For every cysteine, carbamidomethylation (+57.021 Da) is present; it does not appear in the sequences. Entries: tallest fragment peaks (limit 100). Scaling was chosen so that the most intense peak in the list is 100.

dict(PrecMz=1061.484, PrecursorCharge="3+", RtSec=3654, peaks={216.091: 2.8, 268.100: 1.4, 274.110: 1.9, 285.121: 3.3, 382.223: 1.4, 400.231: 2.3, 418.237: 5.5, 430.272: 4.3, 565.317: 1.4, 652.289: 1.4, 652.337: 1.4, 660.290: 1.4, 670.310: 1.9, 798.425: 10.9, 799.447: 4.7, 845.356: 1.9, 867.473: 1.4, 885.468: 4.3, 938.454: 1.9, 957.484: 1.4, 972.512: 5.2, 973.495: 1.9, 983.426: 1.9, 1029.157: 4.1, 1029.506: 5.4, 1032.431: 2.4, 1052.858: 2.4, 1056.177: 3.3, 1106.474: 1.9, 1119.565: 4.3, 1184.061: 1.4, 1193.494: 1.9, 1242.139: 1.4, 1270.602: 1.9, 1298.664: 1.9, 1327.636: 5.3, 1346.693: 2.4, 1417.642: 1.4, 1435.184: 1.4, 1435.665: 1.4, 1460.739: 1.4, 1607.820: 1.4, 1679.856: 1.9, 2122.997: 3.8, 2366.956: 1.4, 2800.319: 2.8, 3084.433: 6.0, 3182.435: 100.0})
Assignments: 3182.44 [parent]; 798.43 [y8]; 972.51 [y10]; 885.47 [y9]; 430.27 [y4]; 1119.57 [y11]; 285.12 [b3-98]; 2800.32 [y29]; 1032.43 [b21^2]; 1346.69 [y13]; 845.36 [b11-98]; 867.47 [y9-18]; 1435.18 [y30-98^2]; 1460.74 [y14]; 1607.82 [y15]; 2366.96 [b24-18]
Proposed sequence: SQS(+79.97)FGGGGGGATVHSHAFNNLFSSPPSSPVSK, 45% or S(+79.97)QSFGGGGGGATVHSHAFNNLFSSPPSSPVSK, 20% or SQSFGGGGGGATVHS(+79.97)HAFNNLFSSPPSSPVSK, 15% or SQSFGGGGGGAT(+79.97)VHSHAFNNLFSSPPSSPVSK, 10%
Too few site-determining ions to place the modification firmly.
Neutral mass: 3181.430 Da

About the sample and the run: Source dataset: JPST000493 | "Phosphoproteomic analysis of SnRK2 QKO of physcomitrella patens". Experimental condition: organism: Physcomitrella patens. The proteins had been digested by trypsin. Instrument: TripleTOF 5600.